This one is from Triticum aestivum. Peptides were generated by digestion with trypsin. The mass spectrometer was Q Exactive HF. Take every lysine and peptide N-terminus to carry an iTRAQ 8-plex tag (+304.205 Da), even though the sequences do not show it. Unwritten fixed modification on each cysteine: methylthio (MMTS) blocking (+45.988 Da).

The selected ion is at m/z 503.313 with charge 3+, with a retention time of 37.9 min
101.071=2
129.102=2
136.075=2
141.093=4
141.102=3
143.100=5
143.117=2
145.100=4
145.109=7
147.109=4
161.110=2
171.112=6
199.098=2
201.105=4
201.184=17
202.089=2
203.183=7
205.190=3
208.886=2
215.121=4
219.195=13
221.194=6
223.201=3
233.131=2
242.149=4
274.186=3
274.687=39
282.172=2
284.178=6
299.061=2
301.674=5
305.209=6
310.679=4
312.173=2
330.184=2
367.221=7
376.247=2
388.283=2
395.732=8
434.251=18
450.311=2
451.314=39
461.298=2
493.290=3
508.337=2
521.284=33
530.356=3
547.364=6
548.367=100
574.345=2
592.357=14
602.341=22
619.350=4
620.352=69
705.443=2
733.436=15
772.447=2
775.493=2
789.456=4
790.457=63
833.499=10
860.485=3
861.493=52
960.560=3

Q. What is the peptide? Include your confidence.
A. ESVIGAVPK (very strong)

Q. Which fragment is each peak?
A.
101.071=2 ?
129.102=2 ?
136.075=2 ?
141.093=4 ?
141.102=3 ?
143.100=5 ?
143.117=2 internal IG-CO
145.100=4 ?
145.109=7 ?
147.109=4 ?
161.110=2 ?
171.112=6 internal IG
199.098=2 ?
201.105=4 ?
201.184=17 ?
202.089=2 ?
203.183=7 ?
205.190=3 ?
208.886=2 ?
215.121=4 ?
219.195=13 ?
221.194=6 ?
223.201=3 ?
233.131=2 ?
242.149=4 internal IGA
274.186=3 ?
274.687=39 y2++
282.172=2 ?
284.178=6 ?
299.061=2 ?
301.674=5 ?
305.209=6 tag ion
310.679=4 ?
312.173=2 ?
330.184=2 ?
367.221=7 ?
376.247=2 ?
388.283=2 ?
395.732=8 ?
434.251=18 b1+
450.311=2 ?
451.314=39 y1+
461.298=2 ?
493.290=3 a2+
508.337=2 ?
521.284=33 b2+
530.356=3 y2-H2O+
547.364=6 ?
548.367=100 y2+
574.345=2 ?
592.357=14 a3+
602.341=22 b3-H2O+
619.350=4 ?
620.352=69 b3+
705.443=2 a4+
733.436=15 b4+
772.447=2 b5-H2O+
775.493=2 y5+
789.456=4 ?
790.457=63 b5+
833.499=10 a6+
860.485=3 ?
861.493=52 b6+
960.560=3 b7+

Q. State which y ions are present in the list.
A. y1, y2 and y5.